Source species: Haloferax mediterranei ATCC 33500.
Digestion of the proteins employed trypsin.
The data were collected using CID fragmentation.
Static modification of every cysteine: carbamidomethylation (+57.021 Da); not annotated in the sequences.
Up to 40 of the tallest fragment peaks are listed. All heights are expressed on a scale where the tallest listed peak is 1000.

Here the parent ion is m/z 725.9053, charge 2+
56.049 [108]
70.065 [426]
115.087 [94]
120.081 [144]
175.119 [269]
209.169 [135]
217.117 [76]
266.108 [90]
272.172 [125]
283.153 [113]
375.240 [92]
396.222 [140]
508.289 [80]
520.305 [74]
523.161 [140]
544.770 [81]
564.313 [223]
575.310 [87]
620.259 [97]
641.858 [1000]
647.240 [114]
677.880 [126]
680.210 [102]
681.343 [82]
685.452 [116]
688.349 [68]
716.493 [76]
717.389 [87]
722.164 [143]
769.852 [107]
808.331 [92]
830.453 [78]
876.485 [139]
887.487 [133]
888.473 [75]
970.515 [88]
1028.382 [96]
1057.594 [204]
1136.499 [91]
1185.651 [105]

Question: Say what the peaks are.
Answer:
mz,ion
175.119,y1 +R
375.240,y3 +TV
575.310,y5 +AE
717.389,y7 +AA
887.487,y9 +GL
1057.594,y11 +GL
1185.651,y12 +Q
641.858,y13^2+ +P
564.313,b6
876.485,b10
520.305,y11-H2O^2+
396.222,int. PQGL
70.065,immonium P

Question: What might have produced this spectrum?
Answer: PAPQGLGLAAAETVR
Assignment confidence: very strong
Next best: none in contention

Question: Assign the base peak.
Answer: Identity of m/z 641.858: y13^2+ - the last 13 residues (PQGLGLAAAETVR), charge 2+.